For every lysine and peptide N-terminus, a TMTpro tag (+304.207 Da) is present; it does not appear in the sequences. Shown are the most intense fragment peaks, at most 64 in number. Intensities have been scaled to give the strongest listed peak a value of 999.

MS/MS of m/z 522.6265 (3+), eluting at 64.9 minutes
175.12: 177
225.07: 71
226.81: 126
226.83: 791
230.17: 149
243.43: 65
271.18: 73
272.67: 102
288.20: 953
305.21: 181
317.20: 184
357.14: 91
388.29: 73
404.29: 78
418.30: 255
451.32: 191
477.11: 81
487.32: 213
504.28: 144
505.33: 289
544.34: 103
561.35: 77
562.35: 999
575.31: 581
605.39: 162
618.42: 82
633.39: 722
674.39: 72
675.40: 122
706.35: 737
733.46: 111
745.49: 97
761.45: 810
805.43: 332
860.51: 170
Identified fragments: y1 (175.12); y2 (288.20); y4 (504.28); y5 (575.31); y6 (706.35); y7 (805.43); b1 (418.30); b2 (505.33); b3 (562.35); b4 (633.39); b5 (761.45); b6 (860.51); y2-17 (271.18); b2-18 (487.32); b3-18 (544.34); a4 (605.39); a5 (733.46); tag ion (305.21)
Candidate: LSGAQVMATDLR
ID confidence: very high
Modifications: only the fixed ones | Monoisotopic mass: 1564.8568 Da | Bond coverage: 10 of 11 | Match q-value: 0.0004 | Observed mass: 1564.858 Da | Stretches of unproven order: T9-D10

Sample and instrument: Protease: trypsin. Source instrument: Orbitrap Fusion Lumos.